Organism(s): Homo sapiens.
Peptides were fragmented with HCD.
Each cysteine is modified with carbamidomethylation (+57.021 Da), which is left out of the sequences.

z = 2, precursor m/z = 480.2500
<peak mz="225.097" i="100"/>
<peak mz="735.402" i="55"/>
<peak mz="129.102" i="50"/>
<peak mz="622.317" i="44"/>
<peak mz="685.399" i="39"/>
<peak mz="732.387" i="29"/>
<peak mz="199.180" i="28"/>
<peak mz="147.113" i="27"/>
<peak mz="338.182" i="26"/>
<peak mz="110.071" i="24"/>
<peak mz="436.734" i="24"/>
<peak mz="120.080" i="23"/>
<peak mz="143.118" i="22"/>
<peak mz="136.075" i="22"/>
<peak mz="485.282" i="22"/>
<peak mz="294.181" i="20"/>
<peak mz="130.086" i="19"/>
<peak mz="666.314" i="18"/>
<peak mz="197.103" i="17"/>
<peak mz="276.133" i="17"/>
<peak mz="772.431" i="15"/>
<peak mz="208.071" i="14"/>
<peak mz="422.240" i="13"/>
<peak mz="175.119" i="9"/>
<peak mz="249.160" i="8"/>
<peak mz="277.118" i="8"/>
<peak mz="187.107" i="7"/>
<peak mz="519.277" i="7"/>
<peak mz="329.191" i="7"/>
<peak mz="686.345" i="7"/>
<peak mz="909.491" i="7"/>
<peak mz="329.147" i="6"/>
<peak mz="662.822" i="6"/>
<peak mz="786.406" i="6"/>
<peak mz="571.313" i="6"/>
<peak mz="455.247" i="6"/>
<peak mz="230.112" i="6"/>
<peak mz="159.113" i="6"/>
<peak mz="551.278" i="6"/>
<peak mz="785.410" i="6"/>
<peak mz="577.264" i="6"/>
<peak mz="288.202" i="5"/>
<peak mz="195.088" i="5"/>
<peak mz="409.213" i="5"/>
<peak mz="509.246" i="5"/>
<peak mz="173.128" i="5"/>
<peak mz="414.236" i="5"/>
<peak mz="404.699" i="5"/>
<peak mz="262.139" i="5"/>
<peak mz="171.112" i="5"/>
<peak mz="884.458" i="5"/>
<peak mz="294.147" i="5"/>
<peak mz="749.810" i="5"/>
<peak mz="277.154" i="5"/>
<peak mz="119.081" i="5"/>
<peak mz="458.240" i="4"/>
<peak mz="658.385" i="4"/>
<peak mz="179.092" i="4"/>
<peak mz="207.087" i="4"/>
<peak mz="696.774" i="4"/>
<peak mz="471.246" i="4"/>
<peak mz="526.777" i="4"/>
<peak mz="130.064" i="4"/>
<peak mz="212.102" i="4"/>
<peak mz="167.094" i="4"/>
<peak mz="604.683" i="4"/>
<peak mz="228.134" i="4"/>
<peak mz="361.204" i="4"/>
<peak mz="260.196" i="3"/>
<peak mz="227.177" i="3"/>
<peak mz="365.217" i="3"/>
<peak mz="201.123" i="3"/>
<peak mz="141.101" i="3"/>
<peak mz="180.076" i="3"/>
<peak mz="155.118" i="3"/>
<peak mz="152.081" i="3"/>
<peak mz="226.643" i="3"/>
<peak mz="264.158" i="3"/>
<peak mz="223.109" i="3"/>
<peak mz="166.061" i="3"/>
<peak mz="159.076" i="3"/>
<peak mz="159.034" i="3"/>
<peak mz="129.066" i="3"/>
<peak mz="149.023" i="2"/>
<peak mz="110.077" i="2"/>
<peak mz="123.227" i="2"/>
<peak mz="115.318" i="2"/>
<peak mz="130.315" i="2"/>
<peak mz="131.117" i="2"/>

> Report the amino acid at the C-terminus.
Lysine, K.

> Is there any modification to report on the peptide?
Modifications to report: none.

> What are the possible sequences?
1. SHIAEGAFK (0.99)

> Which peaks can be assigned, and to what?
110.071 (immonium H); 120.080 (immonium F); 129.066 (int GA); 129.102 (y1-H2O); 130.086 (y1-NH3); 147.113 (y1); 197.103 (a2); 207.087 (b2-H2O); 225.097 (b2); 276.133 (int GAF); 277.154 (y2-NH3); 294.181 (y2); 329.147 (int AEGA); 338.182 (b3); 365.217 (y3); 422.240 (y4); 436.734 (y8(2+)); 471.246 (precursor-H2O(2+)); 551.278 (y5); 622.317 (y6); 666.314 (b7); 735.402 (y7)

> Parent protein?
Leucine-rich repeats and immunoglobulin-like domains protein 1 (LRIG1, Q96JA1), residues 344 to 352.

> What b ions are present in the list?
b2, b3 and b7.

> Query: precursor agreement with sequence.
The mass error is -1.9 ppm, as the calculated m/z is 480.2509.